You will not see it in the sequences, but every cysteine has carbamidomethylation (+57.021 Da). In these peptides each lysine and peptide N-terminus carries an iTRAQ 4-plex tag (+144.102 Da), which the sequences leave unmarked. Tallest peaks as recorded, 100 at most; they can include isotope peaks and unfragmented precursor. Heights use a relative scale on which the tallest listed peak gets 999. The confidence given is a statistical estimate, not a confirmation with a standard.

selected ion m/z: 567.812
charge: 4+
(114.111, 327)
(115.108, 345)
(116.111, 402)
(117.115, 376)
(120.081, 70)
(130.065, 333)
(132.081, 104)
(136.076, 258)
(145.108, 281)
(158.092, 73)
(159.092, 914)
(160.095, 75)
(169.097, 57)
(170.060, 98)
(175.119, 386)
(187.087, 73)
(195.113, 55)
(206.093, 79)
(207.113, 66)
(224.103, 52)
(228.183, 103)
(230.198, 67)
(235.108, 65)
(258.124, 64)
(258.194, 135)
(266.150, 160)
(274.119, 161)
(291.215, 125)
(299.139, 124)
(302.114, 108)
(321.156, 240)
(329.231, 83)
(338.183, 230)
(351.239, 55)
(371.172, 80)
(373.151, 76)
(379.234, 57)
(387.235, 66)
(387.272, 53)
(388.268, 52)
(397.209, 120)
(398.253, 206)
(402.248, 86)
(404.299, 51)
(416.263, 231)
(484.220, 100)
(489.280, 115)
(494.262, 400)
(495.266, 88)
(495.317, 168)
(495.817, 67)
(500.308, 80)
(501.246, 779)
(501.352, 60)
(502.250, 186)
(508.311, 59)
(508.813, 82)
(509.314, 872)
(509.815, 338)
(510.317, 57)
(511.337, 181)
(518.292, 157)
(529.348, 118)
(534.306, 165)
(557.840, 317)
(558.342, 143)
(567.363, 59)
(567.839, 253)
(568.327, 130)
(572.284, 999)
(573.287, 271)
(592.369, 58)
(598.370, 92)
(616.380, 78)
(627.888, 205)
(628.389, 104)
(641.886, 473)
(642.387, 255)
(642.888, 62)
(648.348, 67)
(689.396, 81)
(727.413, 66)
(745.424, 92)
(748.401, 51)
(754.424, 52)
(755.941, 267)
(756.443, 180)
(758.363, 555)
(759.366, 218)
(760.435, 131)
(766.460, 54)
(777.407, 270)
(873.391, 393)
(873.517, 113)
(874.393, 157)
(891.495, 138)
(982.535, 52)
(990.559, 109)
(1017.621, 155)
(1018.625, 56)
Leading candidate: LASLSEKPPAIDWAYYR
Estimated probability: 99%
Cleavages seen: 15 of 16
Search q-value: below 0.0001
Protein: ATP synthase peripheral stalk subunit d, mitochondrial (Atp5pd, Q9DCX2)
Position in protein: 42-58
Protein's organism: Mus musculus
Order not fixed by the main ion series: P9-A10
Fragment ions: 572.284 (y(4)); 159.092 (imm W); 509.314 (b(7)²⁺); 501.246 (y(3)); 758.363 (y(5)); 641.886 (b(10)²⁺); 116.111 (reporter ion); 494.262 (internal PPAID); 873.391 (y(6)); 175.119 (y(1)); 117.115 (reporter ion); 115.108 (reporter ion); 509.815 (b(7)²⁺ 13C); 114.111 (reporter ion); 557.840 (b(8)²⁺); 145.108 (whole tag); 573.287 (y(4) 13C); 755.941 (b(12)²⁺); 136.076 (imm Y); 642.387 (b(10)²⁺ 13C); 321.156 (y(2)-NH3); 416.263 (b(3)); 338.183 (y(2)); 759.366 (y(5) 13C); 398.253 (b(3)-H2O); 502.250 (y(3) 13C); 511.337 (b(4)-H2O); 756.443 (b(12)²⁺ 13C); 274.119 (internal DW-CO); 266.150 (internal PPA); 874.393 (y(6) 13C); 1017.621 (b(7)); 558.342 (b(8)²⁺ 13C); 258.194 (b(1)); 397.209 (internal PAID); 529.348 (b(4)); 489.280 (internal SEK); 302.114 (internal DW); 484.220 (y(3)-NH3); 598.370 (b(5)-H2O); 745.424 (b(6)); 495.266 (internal PPAID 13C); 402.248 (internal EK); 329.231 (b(2)); 500.308 (b(7)-H2O²⁺); 371.172 (y(5)-NH3²⁺); 616.380 (b(5)); 373.151 (internal DWA); 160.095 (imm W 13C); 158.092 (y(1)-NH3); 230.198 (a(1)); 207.113 (internal AY-CO); 727.413 (b(6)-H2O); 235.108 (internal AY); 258.124 (internal WA); 642.888 (b(10)²⁺ 13C2); 501.352 (a(4)); 510.317 (b(7)²⁺ 13C2); 379.234 (internal PPAI); 169.097 (internal PA); 1018.625 (b(7) 13C); 195.113 (internal PP); 388.268 (a(3))

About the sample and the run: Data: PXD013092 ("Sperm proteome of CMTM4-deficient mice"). The sample analysed here came from Mus musculus. Sample conditions: material: sperm; itraq mix: Cmtm4 knockout and wild type. Peptides were produced with trypsin as the protease. Instrument | Q Exactive.